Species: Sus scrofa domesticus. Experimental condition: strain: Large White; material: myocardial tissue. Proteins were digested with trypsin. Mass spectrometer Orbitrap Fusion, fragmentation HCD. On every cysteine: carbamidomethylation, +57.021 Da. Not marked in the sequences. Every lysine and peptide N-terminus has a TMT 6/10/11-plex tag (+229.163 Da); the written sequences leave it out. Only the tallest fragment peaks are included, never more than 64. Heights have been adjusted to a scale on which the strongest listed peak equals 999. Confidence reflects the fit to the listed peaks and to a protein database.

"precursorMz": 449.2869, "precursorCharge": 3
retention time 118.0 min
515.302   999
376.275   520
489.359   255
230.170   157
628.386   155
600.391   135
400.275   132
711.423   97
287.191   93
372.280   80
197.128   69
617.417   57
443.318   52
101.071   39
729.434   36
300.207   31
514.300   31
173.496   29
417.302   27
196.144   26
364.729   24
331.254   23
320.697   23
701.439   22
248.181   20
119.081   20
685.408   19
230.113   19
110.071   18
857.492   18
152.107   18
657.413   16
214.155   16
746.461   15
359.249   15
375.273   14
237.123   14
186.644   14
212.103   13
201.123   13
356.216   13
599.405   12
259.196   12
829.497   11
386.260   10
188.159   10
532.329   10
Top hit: GIDLTQIK, 99%
PTMs: only the fixed ones; Mass error: +0.5 ppm; Backbone bonds with an ion: 7 of 7; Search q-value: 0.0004; Observed mass: 1344.839 Da; Order not fixed by the main ion series: none
Peak assignments:
m/z 376.275: y1
m/z 489.359: y2
m/z 617.417: y3
m/z 287.191: b1
m/z 400.275: b2
m/z 515.302: b3
m/z 628.386: b4
m/z 729.434: b5
m/z 857.492: b6
m/z 359.249: y1-17
m/z 599.405: y3-18
m/z 600.391: y3-17
m/z 701.439: y4-17
m/z 711.423: b5-18
m/z 259.196: a1
m/z 372.280: a2
m/z 829.497: a6
m/z 212.103: internal TQ-18
m/z 230.113: internal TQ
m/z 101.071: imm. Q
m/z 230.170: whole tag